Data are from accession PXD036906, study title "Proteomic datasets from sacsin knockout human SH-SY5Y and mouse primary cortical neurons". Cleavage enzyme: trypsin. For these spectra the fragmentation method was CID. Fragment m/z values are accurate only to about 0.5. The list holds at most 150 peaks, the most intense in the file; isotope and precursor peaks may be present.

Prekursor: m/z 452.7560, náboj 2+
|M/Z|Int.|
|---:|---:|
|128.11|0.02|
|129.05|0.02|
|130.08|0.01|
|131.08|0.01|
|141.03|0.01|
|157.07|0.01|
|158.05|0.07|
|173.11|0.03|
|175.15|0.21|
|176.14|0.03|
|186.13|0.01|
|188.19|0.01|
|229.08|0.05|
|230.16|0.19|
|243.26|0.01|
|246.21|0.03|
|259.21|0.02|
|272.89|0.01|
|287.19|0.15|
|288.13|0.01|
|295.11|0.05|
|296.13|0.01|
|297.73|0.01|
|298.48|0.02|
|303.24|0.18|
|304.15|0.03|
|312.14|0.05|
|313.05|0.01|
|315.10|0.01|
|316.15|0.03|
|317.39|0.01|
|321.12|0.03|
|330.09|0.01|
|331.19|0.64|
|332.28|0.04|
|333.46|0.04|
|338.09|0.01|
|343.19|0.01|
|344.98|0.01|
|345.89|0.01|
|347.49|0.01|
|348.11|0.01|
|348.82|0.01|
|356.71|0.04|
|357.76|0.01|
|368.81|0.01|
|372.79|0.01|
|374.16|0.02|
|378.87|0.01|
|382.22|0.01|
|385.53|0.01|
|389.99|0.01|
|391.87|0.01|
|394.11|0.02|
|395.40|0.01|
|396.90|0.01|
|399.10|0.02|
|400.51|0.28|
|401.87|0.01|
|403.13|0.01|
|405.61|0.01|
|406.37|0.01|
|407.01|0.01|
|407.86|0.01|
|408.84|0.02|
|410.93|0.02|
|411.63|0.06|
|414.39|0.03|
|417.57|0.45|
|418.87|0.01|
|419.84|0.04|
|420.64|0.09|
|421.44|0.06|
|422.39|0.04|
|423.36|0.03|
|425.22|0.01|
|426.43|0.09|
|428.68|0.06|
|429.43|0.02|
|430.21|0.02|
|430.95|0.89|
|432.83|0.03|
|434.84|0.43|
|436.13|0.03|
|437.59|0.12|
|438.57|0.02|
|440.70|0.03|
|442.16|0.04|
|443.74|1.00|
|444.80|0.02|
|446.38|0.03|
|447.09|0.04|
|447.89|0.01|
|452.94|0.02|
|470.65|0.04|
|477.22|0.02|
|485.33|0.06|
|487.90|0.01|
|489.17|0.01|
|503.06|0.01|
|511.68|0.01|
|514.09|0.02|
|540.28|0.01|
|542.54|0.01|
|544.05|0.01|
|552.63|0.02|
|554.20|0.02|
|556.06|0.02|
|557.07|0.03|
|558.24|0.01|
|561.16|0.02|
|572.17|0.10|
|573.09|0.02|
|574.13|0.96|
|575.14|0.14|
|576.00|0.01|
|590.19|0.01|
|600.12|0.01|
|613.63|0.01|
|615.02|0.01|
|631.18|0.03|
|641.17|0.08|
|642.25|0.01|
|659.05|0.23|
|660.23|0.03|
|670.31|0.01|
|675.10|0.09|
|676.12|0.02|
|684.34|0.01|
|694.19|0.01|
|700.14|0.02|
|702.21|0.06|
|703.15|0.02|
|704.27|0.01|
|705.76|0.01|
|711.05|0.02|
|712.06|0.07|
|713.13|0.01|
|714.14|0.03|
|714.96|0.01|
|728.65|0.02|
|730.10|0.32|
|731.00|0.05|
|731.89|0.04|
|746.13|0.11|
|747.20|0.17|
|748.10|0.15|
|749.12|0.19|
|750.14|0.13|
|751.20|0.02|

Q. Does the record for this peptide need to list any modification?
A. Yes. On the peptide: a TMT 6/10/11-plex tag on the N-terminus.

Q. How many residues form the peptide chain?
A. 7 residues.

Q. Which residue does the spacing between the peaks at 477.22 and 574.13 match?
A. Subtraction gives 96.91, which matches the residue mass of proline (P) (97.05).

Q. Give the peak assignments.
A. 175.15 y1 +R, 477.22 y5, 574.13 y6 +P, 331.19 b1 +(tmt)-T, 572.17 b4 +PGS, 659.05 b5 +S, 730.10 b6 +A, 230.16 y5-H2O^2, 554.20 b4-H2O, 641.17 b5-H2O, 303.24 a1, 443.74 precursor-H2O^2, 573.09 b4 iso1, 575.14 y6 iso1, 642.25 b5-H2O iso1, 660.23 b5 iso1, 731.00 b6 iso1

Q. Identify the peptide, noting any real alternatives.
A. (tmt)-TPGSSAR, 98%

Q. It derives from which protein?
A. PAXIP1-associated glutamate-rich protein 1A (Pagr1a, Q99L02), residues 186 to 192.